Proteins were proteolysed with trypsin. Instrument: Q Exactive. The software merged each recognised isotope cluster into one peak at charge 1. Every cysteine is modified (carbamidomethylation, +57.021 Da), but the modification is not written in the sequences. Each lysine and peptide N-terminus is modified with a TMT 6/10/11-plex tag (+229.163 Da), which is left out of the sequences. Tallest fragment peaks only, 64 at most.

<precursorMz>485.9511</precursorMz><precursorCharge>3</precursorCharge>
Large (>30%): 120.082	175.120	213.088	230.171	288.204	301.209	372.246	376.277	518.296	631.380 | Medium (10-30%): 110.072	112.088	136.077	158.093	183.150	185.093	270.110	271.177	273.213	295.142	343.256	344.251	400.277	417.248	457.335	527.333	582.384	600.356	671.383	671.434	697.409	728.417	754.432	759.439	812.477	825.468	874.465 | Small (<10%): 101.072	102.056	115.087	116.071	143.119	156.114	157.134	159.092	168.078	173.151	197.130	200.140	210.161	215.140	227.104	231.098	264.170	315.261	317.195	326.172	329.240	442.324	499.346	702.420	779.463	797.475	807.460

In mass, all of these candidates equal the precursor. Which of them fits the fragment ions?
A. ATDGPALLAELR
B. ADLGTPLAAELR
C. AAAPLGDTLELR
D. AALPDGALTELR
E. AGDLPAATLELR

D, peptide AALPDGALTELR.

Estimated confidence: 98%
Peaks accounted for: 102.056 is E immonium, 112.088 is R-NH3 immonium, 158.093 is y(1)-NH3, 175.120 is y(1), 185.093 is internal PD-CO, 197.130 is internal LT-H2O, 213.088 is internal PD, 215.140 is internal LT, 230.171 is cleaved tag, 231.098 is internal TE, 270.110 is internal PDG, 271.177 is y(2)-NH3, 273.213 is a(1), 288.204 is y(2), 301.209 is b(1), 326.172 is internal LPD, 344.251 is a(2), 372.246 is b(2), 417.248 is y(3), 457.335 is a(3), 518.296 is y(4), 582.384 is b(4), 631.380 is y(5), 697.409 is b(5), 702.420 is y(6), 754.432 is b(6), 759.439 is y(7), 797.475 is a(7), 807.460 is b(7)-H2O, 825.468 is b(7), 874.465 is y(8)